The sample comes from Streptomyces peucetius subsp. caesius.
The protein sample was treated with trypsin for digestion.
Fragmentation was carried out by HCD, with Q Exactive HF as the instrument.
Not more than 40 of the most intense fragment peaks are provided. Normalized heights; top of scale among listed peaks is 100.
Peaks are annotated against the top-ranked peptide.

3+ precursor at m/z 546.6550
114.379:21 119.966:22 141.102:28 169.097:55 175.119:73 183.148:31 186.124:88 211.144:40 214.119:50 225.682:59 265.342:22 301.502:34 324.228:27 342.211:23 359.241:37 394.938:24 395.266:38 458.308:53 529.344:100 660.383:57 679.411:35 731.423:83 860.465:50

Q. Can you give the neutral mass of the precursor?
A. 1636.943 Da, obtained as 3 × (m/z − 1.00728).

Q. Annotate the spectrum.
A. y1 +R = 175.119 | y3 +AL = 359.241 | y4 +V = 458.308 | y5 +A = 529.344 | y6 +M = 660.383 | y7 +A = 731.423 | y8 +E = 860.465 | b2 +NV = 214.119 | b7 = 679.411 | y3-NH3 = 342.211 | a2 = 186.124 | internal AP-CO = 141.102 | internal AP = 169.097 | internal PL-CO = 183.148 | internal PL = 211.144 | internal PLL = 324.228 | internal APLL = 395.266

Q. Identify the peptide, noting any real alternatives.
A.
#1 NVAPLLAVEAMAVALR (99%)

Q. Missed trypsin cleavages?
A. Missed cleavages: none.

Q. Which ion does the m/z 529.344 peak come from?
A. Assignment for m/z 529.344: y5, i.e. the last 5 residues (AVALR), charge 1+.

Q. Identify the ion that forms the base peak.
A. The identity of the m/z 529.344 peak is y5: the last 5 residues (AVALR), charge 1+.